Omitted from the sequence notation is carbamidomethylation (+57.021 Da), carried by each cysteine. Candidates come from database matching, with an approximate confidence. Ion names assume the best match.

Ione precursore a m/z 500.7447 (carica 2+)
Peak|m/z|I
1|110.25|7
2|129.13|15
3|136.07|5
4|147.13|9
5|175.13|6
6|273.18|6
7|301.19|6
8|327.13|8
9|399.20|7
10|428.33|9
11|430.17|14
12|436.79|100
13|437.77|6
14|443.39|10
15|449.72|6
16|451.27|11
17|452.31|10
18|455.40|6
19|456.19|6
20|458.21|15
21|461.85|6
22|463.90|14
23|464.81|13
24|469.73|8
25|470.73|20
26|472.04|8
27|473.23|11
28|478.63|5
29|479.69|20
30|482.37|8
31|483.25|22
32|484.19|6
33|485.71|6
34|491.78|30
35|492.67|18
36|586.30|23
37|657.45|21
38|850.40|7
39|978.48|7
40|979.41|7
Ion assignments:
175.13,y1
436.79,y9^2
458.21,y4
472.04,b5
491.78,precursor-18^2
586.30,y6
Interpretation: QQTGGAPEGR
Chance of being right: 0.90
Molecular formula: C39H65N15O16
Monoisotopic mass: 999.4734 Da
Intensity explained: 35%
Bonds covered: 5 of 9
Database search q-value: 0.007
Protein match: NTPase KAP family P-loop domain-containing protein 1 (NKPD1, Q17RQ9)
Location: 456-465
Species: Homo sapiens

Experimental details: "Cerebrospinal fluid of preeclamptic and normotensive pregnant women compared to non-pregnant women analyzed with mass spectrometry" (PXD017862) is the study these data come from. Sample: Homo sapiens. Sample details: material: cerebrospinal fluid; clinical group: non-pregnant. Protease: trypsin. The peptide ions were fragmented by HCD; the mass spectrometer was Orbitrap Fusion Lumos. Fragment tolerance: 0.5 m/z.